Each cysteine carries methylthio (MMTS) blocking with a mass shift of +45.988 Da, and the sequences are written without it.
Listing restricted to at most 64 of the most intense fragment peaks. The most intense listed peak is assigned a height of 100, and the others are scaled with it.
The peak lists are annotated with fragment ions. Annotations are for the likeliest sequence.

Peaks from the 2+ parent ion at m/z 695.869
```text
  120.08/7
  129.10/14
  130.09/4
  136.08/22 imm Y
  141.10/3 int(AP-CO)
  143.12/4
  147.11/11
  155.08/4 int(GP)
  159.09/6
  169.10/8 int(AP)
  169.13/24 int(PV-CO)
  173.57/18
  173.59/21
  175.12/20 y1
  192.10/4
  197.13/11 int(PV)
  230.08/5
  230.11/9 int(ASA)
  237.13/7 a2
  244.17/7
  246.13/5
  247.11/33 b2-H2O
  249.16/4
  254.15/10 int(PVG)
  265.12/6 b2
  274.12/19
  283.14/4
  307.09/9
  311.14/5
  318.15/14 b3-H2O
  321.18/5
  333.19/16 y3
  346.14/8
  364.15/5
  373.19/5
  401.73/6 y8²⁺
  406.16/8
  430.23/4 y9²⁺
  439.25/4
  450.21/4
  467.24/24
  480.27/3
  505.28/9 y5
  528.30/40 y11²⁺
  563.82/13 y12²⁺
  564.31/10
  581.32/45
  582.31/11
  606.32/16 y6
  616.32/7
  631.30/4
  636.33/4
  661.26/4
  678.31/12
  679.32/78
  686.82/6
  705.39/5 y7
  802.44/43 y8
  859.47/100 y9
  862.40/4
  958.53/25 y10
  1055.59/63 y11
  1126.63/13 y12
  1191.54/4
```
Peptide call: YTAPVGPVTTASAR
How sure: 99%
Mods: none | Elemental formula: C61H99N17O20 | Explained intensity: 57% | Backbone bonds with an ion: 10 of 13 | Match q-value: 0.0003 | Species: Mus musculus | Observed mass: 1389.723 Da | Residues whose order the peaks leave open: Y1-T2, T10-A11, S12-A13

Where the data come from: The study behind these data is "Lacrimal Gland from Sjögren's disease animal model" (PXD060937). The specimen is from Mus musculus. Recorded for this sample: material: lacrimal gland; strain: BALB/c; health: healthy control; time: 38 weeks of age; extract: urea lysate, S-Trap tryptic digest. Protein digestion was performed with trypsin. Data were collected with HCD fragmentation on Orbitrap Fusion ETD.